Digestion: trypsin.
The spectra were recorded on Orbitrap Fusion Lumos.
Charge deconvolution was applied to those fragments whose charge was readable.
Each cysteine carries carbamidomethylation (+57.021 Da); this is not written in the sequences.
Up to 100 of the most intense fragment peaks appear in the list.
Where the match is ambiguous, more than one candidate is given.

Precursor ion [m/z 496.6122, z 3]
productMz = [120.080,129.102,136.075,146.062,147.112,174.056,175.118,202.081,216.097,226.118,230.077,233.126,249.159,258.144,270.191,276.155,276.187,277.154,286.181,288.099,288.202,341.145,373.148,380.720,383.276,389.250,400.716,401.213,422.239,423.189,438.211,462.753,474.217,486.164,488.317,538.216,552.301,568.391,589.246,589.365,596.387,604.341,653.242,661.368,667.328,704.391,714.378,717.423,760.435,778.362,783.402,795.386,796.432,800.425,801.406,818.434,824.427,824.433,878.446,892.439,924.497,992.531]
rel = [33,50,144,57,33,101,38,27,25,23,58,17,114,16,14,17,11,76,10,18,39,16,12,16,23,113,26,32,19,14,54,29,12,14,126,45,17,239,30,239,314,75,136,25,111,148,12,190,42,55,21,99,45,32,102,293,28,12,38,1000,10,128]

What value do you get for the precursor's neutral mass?
The neutral mass is 1486.815 Da, from (m/z − 1.00728) × 3.

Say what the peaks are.
129.102 y1-H2O, 136.075 immonium Y, 147.112 y1, 226.118 int PQ, 249.159 b4 2+, 258.144 y2-H2O, 270.191 b2, 276.155 y2, 277.154 int LY, 341.145 int PQD, 383.276 b3, 438.211 y7-NH3 2+, 552.301 y4, 568.391 a5, 596.387 b5, 667.328 y5, 778.362 y6-NH3, 795.386 y6, 892.439 y7

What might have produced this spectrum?
RILNVPQDLYEK (near certain, 99%)

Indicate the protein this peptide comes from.
Acetyl-CoA carboxylase 1 (Acaca, Q5SWU9), residues 276 to 287.

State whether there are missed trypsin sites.
Yes, 1; the enzyme did not cut after R1.

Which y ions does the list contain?
y1, y2, y4, y5, y6 and y7.

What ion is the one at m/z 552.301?
m/z 552.301 is assigned as y4, that is, the last 4 residues (LYEK), charge 1+.